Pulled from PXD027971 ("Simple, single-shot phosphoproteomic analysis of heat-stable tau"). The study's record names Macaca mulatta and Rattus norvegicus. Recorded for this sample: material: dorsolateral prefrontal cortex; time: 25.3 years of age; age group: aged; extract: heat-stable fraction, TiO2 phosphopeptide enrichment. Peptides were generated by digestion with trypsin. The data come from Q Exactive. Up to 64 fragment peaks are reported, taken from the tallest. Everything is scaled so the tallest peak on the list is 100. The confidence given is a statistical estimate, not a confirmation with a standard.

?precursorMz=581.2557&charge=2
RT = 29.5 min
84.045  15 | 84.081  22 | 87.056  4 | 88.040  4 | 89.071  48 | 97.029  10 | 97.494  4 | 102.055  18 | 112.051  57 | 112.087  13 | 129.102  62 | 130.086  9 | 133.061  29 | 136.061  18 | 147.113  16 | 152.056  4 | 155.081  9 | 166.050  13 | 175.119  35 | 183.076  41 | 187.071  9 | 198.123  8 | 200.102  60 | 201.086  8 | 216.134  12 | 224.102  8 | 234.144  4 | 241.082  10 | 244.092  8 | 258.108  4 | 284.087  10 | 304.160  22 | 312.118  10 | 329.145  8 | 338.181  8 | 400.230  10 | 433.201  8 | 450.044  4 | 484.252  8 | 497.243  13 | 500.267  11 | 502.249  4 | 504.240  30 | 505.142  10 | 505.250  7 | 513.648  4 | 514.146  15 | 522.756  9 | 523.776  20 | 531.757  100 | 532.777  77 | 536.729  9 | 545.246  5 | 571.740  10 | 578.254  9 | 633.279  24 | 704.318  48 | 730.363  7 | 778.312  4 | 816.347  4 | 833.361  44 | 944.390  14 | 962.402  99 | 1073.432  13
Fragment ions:
y1 +R	175.119
y2 +E	304.160
y3 +E	433.201
y4 +A	504.240
y5 +E	633.279
y6 +A	704.318
y7 +E	833.361
y8 +E	962.402
b2 +AQ	200.102
b3 +E	329.145
y8-H2O	944.390
y9-NH3	1073.432
y9-H2O++	536.729
b2-NH3	183.076
b3-NH3	312.118
imm E-H2O	84.045
imm E	102.055
imm R-NH3	112.087
Best candidate: AQEEAEAEER - 99%
PTMs: none | Precursor error: +2.0 ppm | Organism: Macaca mulatta